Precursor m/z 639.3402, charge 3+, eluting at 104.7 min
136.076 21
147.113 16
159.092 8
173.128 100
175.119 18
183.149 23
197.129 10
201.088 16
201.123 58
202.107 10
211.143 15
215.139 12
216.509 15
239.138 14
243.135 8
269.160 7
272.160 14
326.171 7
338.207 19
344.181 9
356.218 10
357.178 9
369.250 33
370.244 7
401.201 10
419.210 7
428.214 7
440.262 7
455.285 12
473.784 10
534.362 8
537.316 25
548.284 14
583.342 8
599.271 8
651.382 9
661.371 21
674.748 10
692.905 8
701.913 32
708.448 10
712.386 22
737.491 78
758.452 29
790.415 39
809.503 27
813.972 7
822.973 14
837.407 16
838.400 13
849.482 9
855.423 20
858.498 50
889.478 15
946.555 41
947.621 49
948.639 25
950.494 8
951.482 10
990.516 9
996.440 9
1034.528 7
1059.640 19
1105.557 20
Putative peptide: (ac)-ITVVQEVDTVEIC(cam)GALK
ID confidence: 0.65
Close rivals: none close
Precursor neutral mass: 1914.999 Da
What each peak is: 147.113: y(1); 239.138: b(2)-H2O; 338.207: b(3)-H2O; 356.218: b(3); 370.244: y(4)-H2O; 455.285: b(4); 548.284: y(5); 583.342: b(5); 661.371: y(6); 712.386: b(6); 790.415: y(7); 889.478: y(8); 990.516: y(9); 1105.557: y(10)

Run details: Taxonomy: Mus musculus. Recorded for this sample: strain: C57BL/6; material: jejunum enterocytes. The sample was digested using trypsin. Fragmentation technique: HCD.